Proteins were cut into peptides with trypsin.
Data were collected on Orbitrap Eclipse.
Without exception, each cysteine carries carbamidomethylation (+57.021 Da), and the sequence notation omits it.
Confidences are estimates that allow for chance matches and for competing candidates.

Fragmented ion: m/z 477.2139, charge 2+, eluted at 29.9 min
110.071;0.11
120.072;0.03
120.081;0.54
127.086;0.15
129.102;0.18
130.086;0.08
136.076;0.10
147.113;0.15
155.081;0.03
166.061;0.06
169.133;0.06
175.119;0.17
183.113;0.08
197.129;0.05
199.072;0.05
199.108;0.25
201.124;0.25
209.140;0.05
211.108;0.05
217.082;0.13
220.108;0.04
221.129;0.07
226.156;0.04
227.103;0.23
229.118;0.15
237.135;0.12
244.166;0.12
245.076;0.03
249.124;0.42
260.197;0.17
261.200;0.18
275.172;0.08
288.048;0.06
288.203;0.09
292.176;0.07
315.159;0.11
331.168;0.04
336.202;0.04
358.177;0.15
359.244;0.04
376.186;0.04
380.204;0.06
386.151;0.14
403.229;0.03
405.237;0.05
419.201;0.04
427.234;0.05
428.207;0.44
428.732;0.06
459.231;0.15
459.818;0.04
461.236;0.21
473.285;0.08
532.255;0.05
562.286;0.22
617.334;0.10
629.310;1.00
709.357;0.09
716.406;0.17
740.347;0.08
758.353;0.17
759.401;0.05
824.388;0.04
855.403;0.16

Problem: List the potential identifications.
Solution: EDFTGEGAK
Estimated probability: 99%
Also possible: nothing close

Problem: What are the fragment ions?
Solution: 120.081 F immonium; 129.102 y1-H2O; 130.086 y1-NH3; 147.113 y1; 201.124 y2-NH3; 217.082 a2; 245.076 b2; 275.172 y3; 461.236 y5; 562.286 y6; 709.357 y7; 824.388 y8

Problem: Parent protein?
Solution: Putative acyl-[acyl-carrier-protein] desaturase DesA1 (desA1, P9WNZ7), residues 276 to 284.